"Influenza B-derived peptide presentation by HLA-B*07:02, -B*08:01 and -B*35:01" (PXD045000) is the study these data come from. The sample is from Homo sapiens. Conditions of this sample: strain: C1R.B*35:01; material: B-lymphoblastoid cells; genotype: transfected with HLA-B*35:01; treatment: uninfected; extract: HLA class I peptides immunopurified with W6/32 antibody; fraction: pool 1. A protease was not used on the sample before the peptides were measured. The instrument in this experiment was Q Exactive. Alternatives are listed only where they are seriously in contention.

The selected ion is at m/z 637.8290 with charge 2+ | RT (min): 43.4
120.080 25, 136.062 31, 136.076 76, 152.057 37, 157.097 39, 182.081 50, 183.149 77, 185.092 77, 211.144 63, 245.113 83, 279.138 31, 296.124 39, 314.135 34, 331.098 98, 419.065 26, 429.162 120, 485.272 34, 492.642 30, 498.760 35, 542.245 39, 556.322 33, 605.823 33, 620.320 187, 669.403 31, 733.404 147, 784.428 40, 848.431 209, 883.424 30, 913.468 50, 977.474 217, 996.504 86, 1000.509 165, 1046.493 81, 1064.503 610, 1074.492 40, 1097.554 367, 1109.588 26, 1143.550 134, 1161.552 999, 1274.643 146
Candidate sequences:
1) IPSEDIARNLM[Oxidation] (confidence 99%)
Chemical formula: C53H91N15O19S
Monoisotopic mass: 1273.6336 Da
Explained intensity: 88%
Cleavages seen: 8 of 10
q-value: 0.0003
Protein's organism: Homo sapiens
Observed mass: 1273.643 Da
Residues the ladder does not order: A7-N9
Peak labels:
120.080 25 = unknown, 136.062 31 = unknown, 136.076 76 = unknown, 152.057 37 = unknown, 157.097 39 = internal PS-CO, 182.081 50 = unknown, 183.149 77 = a2, 185.092 77 = internal PS, 211.144 63 = b2, 245.113 83 = unknown, 279.138 31 = y2, 296.124 39 = internal PSE-H2O, 314.135 34 = internal PSE, 331.098 98 = unknown, 419.065 26 = unknown, 429.162 120 = internal PSED, 485.272 34 = unknown, 492.642 30 = unknown, 498.760 35 = b9++, 542.245 39 = b5, 556.322 33 = y5-CH4SO, 605.823 33 = p-CH4SO++, 620.320 187 = y5, 669.403 31 = y6-CH4SO, 733.404 147 = y6, 784.428 40 = y7-CH4SO, 848.431 209 = y7, 883.424 30 = unknown, 913.468 50 = y8-CH4SO, 977.474 217 = y8, 996.504 86 = b9, 1000.509 165 = y9-CH4SO, 1046.493 81 = y9-H2O, 1064.503 610 = y9, 1074.492 40 = unknown, 1097.554 367 = y10-CH4SO, 1109.588 26 = b10, 1143.550 134 = y10-H2O, 1161.552 999 = y10, 1274.643 146 = p